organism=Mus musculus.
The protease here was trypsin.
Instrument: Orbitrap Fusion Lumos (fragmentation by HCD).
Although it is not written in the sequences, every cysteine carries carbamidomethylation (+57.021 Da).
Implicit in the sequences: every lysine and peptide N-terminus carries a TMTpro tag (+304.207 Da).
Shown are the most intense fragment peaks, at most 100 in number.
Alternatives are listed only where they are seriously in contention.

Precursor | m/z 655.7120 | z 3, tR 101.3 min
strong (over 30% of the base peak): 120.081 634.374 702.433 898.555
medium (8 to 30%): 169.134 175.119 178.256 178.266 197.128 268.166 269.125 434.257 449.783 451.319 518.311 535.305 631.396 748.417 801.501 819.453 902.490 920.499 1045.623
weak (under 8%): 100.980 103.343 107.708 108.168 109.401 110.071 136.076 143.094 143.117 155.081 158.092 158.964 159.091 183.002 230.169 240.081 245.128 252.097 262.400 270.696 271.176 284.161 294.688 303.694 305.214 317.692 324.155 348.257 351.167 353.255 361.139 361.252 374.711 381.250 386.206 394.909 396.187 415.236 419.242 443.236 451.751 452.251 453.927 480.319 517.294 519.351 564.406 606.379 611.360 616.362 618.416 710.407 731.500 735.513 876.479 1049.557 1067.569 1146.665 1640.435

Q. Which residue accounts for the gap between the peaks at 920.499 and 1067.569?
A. The step is 147.070; phenylalanine (F) has residue mass 147.068 and matches it.

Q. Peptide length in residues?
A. The peptide has 15 residues.

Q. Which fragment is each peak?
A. y(1) (175.119) | y(3) (419.242) | y(4) (518.311) | y(5) (631.396) | y(6) (702.433) | y(7) (801.501) | y(8) (898.555) | y(8)^2 (449.783) | y(9) (1045.623) | y(10) (1146.665) | b(1) (434.257) | b(2) (535.305) | b(3) (634.374) | b(4) (748.417) | b(5) (819.453) | b(6) (920.499) | b(7) (1067.569) | y(1)-17 (158.092) | y(2)-17 (271.176) | b(2)-18 (517.294) | b(3)-18 (616.362) | b(6)-18 (902.490) | b(7)-18 (1049.557) | a(3) (606.379) | internal-PV-28 (169.134) | internal-PV (197.128) | internal-FP (245.128) | internal-PVA (268.166) | internal-PVAI (381.250) | internal-TVNA (386.206) | internal-FPVA (415.236) | internal-PVAIV (480.319) | internal-PVAIVM (611.360) | immonium F (120.081) | tag ion (305.214)

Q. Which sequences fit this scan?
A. ETVNATFPVAIVMLR 0.99